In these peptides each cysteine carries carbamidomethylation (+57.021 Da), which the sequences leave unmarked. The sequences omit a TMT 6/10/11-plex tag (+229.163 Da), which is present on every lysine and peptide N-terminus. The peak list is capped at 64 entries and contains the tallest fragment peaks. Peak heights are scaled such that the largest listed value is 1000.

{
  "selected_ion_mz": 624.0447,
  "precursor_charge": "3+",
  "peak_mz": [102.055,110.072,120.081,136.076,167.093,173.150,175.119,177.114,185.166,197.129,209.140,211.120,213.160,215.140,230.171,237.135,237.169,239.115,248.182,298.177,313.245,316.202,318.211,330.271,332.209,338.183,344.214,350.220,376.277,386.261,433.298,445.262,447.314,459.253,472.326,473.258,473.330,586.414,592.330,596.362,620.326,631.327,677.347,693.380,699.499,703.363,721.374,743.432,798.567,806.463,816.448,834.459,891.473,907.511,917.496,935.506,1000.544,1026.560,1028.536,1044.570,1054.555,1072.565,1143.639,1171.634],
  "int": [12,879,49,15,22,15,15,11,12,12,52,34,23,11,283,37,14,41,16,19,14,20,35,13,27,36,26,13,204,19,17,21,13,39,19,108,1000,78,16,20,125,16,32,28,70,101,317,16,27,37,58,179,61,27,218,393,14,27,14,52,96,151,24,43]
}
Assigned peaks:
- 376.277: y1 +K
- 473.330: y2 +P
- 237.169: y2^2+
- 586.414: y3 +I
- 699.499: y4 +L
- 798.567: y5 +V
- 344.214: b1 +N
- 473.258: b2 +E
- 620.326: b3 +F
- 721.374: b4 +T
- 834.459: b5 +I
- 935.506: b6 +T
- 1072.565: b7 +H
- 1171.634: b8 +V
- 703.363: b4-H2O
- 816.448: b5-H2O
- 917.496: b6-H2O
- 1054.555: b7-H2O
- 445.262: a2
- 592.330: a3
- 693.380: a4
- 806.463: a5
- 907.511: a6
- 1044.570: a7
- 1143.639: a8
- 185.166: int. VL-CO
- 197.129: int. TI-H2O
- 209.140: int. HV-CO
- 211.120: int. TH-CO
- 213.160: int. VL
- 215.140: int. TI
- 237.135: int. HV
- 239.115: int. TH
- 338.183: int. THV
- 350.220: int. HVL
- 102.055: E immonium
- 110.072: H immonium
- 120.081: F immonium
- 230.171: tag ion
First choice: NEFTITHVLIPK (near certain)
Error: -0.4 ppm
Share of listed intensity explained: 90%
Protein match: STAM-binding protein (STAMBP, O95630)
Taxon: Homo sapiens
Measured neutral mass: 1869.112 Da
Residues whose order the peaks leave open: none

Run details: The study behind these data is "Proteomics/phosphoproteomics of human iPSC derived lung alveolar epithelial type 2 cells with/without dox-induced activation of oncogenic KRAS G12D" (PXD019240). Organism: Homo sapiens. The sample: strain: iPSC line with NKX2-1 GFP and SFTPC tdTomato reporters; material: iPSC-derived alveolar epithelial type 2 cells; genotype: doxycycline-inducible KRAS G12D in AAVS1; extract: whole proteome; tmt mix: doxycycline vs vehicle. Cleavage enzyme: trypsin. Acquired on Q Exactive HF-X. Charge deconvolution was applied to those fragments whose charge was readable.